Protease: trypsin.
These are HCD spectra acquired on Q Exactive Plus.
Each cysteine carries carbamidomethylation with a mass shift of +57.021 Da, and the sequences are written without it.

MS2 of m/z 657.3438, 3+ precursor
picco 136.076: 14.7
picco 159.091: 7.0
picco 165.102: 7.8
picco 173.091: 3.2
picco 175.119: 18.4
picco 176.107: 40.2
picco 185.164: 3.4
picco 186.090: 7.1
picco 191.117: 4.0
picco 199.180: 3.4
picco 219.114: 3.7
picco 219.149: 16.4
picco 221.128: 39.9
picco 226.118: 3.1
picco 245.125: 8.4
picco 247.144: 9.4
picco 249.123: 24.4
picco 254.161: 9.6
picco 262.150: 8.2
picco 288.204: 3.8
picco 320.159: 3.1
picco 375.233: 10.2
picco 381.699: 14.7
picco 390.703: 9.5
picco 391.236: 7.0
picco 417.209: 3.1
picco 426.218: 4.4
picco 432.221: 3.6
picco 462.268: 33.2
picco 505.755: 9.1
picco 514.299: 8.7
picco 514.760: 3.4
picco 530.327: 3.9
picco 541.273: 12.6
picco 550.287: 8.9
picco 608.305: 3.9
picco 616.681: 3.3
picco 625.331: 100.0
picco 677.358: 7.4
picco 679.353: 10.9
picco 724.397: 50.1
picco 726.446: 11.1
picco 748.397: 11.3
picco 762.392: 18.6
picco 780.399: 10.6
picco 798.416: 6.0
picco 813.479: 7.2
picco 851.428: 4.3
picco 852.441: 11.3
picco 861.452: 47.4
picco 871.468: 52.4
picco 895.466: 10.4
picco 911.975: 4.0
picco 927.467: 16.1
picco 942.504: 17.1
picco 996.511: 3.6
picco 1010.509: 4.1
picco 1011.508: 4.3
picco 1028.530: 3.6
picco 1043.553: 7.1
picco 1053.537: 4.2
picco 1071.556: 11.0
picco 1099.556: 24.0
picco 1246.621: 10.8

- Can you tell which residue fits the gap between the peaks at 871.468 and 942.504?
  The gap amounts to 71.036; the matching residue is alanine (A) at residue mass 71.037.

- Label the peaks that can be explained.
  y1 +R	175.12
y2 +S	262.15
y3 +I	375.23
y4 +S	462.27
y5 +Y	625.33
y6 +V	724.40
y7 +F	871.47
y8 +A	942.50
y9 +T	1043.55
y16++	861.45
y17++ +T	911.98
b2 +FT	249.12
b9	927.47
b10++ +T	514.76
b11 +A	1099.56
b12 +F	1246.62
y2-NH3	245.13
y5-NH3	608.31
y16-H2O++	852.44
b10-H2O	1010.51
b10-H2O++	505.76
b11-H2O++	541.27
a2	221.13
a11	1071.56
internal-TA	173.09
internal-AF-CO	191.12
internal-AF	219.11
internal-FV-CO	219.15
internal-PGA	226.12
internal-FV	247.14
internal-PR	254.16
internal-TAF	320.16
Imm-Y	136.08
b10-H2O isotope	1011.51

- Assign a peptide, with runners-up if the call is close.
  FTPRPGAAETAFVYSISR
Estimated confidence: almost certain

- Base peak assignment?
  For m/z 625.331, the assignment is y5: the last 5 residues (YSISR), charge 1+.

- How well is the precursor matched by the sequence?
  Taking 657.3425 as the calculated m/z, the error equals +1.9 ppm.

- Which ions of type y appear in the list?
  y1, y2, y3, y4, y5, y6, y7, y8, y9, y16 and y17.

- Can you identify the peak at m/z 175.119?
  The identity of the m/z 175.119 peak is y1: the last residue (R), charge 1+.